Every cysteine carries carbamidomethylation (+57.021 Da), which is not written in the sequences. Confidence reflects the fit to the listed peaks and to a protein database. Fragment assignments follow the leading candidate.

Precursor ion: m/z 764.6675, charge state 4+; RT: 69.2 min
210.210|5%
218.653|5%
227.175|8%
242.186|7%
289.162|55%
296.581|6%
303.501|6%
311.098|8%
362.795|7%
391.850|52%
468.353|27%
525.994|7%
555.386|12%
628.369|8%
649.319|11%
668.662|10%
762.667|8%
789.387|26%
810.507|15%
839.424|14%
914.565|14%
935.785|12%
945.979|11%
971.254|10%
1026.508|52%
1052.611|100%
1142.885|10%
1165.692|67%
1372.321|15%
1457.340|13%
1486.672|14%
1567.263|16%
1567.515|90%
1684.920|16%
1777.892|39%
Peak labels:
ion	m/z
y2 +NR	289.162
y13 2+	789.387
y15 +TV	1777.892
y16 2+ +L	945.979
b2 +KI	242.186
b4 +LI	468.353
b5 +S	555.386
b8 +PSA	810.507
b11 +NAG	1052.611
b12 +L	1165.692
y8-NH3	1026.508
int(IL)	227.175
Potential peptides: {"KILISPSANAGLLTVFCGGLPRPQFENR": 0.90}
Modifications: only the fixed ones | Formula: C137H223N39O38S | Explained intensity: 54% | Bonds covered: 9 of 27 | Protein match: LLGL domain-containing protein (A0A5K4FD99) | Taxon: Schistosoma mansoni | Precursor neutral mass: 3054.641 Da | Stretches of unproven order: K1-I2, P6-A8, N9-G11, T14-V15, F16-E26, N27-R28

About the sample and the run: The sample analysed here came from Schistosoma mansoni. Experimental condition: material: esophageal fragment; time: adult, 45 days after mouse infection. enzyme=trypsin.